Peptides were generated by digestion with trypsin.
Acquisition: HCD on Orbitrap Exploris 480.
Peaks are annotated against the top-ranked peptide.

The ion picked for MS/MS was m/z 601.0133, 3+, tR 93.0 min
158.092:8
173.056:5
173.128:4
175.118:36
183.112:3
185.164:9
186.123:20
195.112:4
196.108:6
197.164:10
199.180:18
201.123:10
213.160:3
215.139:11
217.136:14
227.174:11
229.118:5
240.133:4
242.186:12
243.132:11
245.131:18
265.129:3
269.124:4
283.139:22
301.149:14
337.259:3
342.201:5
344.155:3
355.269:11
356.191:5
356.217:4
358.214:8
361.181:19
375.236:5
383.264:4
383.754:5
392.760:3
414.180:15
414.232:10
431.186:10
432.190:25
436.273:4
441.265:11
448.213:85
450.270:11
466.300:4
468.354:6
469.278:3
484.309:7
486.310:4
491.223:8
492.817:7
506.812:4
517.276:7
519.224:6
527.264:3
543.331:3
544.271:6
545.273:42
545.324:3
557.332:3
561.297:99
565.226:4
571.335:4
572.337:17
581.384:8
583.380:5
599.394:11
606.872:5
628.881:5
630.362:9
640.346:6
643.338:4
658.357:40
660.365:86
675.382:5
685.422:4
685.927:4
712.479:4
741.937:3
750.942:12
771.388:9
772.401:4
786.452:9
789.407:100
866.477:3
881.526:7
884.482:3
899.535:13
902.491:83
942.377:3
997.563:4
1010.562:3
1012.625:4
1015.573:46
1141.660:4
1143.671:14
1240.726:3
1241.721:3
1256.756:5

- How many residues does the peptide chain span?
  Residue count: 16.

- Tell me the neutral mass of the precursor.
  Mass (neutral) 1800.018 Da, computed as (m/z − 1.00728) × 3.

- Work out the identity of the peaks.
  158.092  y_1-17
173.128  internal IS-28
175.118  y_1
183.112  internal IS-18
185.164  internal VI-28
199.180  internal LL-28
201.123  internal IS
213.160  internal VI
215.139  internal LE-28
227.174  internal LL
229.118  internal EV
242.186  internal LK
243.132  internal LE
342.201  internal LEV
344.155  y_3-17
355.269  internal LKL
356.217  internal LLE
361.181  y_3
431.186  y_4-17
441.265  b_8-18(2+)
448.213  y_4
450.270  b_8(2+)
506.812  b_9(2+)
544.271  y_5-17
561.297  y_5
571.335  b_10(2+)
643.338  y_6-17
660.365  y_6
786.452  b_7
789.407  y_7
881.526  b_8-18
884.482  y_8-18
899.535  b_8
902.491  y_8
997.563  y_9-18
1012.625  b_9
1015.573  y_9
1141.660  b_10
1240.726  b_11
1241.721  b_11+i

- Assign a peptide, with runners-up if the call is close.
  NGLKLM(ox)LLLEVISGER
Assignment confidence: 0.99
Not ruled out: none in contention

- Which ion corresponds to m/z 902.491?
  m/z 902.491 is labelled y_8, which refers to the last 8 residues (LEVISGER), charge 1+.

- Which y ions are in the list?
  y1, y3, y4, y5, y6, y7, y8 and y9.

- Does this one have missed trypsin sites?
  1 altogether: after K4.

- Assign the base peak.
  m/z 789.407 = y_7; the last 7 residues (EVISGER), charge 1+.